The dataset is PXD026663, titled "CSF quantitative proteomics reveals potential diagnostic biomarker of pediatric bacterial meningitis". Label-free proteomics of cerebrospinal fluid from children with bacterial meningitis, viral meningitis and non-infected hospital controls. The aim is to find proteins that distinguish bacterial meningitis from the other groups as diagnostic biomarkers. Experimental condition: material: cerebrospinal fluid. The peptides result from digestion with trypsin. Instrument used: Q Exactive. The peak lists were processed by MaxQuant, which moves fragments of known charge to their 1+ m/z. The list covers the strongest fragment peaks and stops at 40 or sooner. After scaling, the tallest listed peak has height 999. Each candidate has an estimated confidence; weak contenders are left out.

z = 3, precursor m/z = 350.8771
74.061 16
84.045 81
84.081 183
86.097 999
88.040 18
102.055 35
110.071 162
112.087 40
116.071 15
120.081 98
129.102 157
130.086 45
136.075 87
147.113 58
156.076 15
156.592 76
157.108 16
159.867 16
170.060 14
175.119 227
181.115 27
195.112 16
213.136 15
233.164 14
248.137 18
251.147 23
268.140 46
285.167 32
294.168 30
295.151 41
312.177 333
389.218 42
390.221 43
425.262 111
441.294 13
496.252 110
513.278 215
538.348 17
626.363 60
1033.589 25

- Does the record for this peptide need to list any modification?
  Nope.

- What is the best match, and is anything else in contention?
  QRIDLLHR [almost certain]

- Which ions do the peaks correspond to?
  175.119 = y1, 312.177 = y2, 156.592 = y2++, 425.262 = y3, 213.136 = y3++, 538.348 = y4, 285.167 = b2, 513.278 = b4, 626.363 = b5, 157.108 = y1-H2O, 294.168 = y2-H2O, 295.151 = y2-NH3, 268.140 = b2-NH3, 496.252 = b4-NH3, 248.137 = b4-H2O++, 84.045 = Imm-Q-NH3, 86.097 = Imm-L/I, 88.040 = Imm-D, 110.071 = Imm-H, 112.087 = Imm-R-NH3

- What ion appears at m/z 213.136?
  m/z 213.136 is due to y3++, that is, the last 3 residues (LHR), charge 2+.

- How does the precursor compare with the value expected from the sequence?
  The computed m/z is 350.8771; the error is therefore +0.1 ppm.